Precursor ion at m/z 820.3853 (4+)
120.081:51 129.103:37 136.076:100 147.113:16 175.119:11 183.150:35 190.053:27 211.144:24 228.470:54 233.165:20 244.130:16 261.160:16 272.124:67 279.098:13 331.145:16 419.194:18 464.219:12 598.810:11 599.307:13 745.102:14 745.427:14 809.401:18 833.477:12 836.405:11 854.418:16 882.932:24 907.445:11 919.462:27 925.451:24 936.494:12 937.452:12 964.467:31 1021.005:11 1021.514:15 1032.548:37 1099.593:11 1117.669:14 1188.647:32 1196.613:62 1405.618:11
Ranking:
1. ENGFHGLVAYDSDYALCNIPYYFSAHALK | about even, 60%
Observed mass: 3277.512 Da
Fragment ions: 120.081 imm F, 129.103 y1-H2O, 136.076 imm Y, 147.113 y1, 331.145 int. LCN, 419.194 b8-NH3++, 598.810 y10++, 599.307 y10++ iso1, 836.405 b8-H2O, 854.418 b8, 907.445 b9-H2O, 919.462 y8-NH3, 925.451 b9, 936.494 y8, 1196.613 y10
Further peaks fit a co-eluting peptide: DGVFLYFEDNAGVIVNNKGEMK (3+), giving 272.124 b3, 464.219 y4, 1032.548 y9, 1188.647 y11

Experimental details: The sample under study is from Homo sapiens. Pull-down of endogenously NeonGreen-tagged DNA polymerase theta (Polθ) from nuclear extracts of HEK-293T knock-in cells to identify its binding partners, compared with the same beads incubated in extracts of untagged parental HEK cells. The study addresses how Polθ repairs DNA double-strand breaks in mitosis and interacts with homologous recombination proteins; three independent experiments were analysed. Sample conditions: strain: HEK-293T; material: nuclear extract; extract: mNeonGreen-Trap immunoprecipitation. Proteolytic enzyme: trypsin. Instrument = Orbitrap Exploris 480; fragmentation = HCD.